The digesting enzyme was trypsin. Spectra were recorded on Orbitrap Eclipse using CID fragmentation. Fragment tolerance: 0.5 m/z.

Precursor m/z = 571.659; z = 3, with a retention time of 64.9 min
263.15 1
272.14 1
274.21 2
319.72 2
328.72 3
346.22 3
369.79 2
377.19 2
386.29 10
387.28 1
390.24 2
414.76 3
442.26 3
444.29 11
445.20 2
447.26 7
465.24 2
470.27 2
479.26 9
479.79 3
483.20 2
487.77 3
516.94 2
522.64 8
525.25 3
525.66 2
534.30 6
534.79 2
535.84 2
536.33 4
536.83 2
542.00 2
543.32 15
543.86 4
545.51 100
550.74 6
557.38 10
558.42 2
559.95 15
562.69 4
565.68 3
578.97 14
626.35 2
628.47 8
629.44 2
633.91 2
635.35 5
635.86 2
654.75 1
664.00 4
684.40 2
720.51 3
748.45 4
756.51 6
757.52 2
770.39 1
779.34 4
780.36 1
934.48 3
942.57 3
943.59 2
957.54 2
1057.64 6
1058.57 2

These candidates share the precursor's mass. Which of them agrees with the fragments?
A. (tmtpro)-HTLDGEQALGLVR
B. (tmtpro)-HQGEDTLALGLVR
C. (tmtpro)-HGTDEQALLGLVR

(tmtpro)-HTLDGEQALGLVR (A). Matches among the b and y ions: 22 for A, 17 for B and 12 for C.

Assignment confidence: confident, 99%
Peak identities: 328.72 = b3++, 386.29 = b4++, 414.76 = b5++, 442.26 = b1, 444.29 = y4, 445.20 = y4 isotope, 479.26 = b6++, 543.32 = b2 or b7++, 557.38 = y5, 558.42 = y5 isotope, 578.97 = b8++, 635.35 = b9++, 664.00 = b10++, 720.51 = b11++, 756.51 = y7, 757.52 = y7 isotope, 942.57 = y9, 943.59 = y9 isotope, 957.54 = b6, 1057.64 = y10, 1058.57 = y10 isotope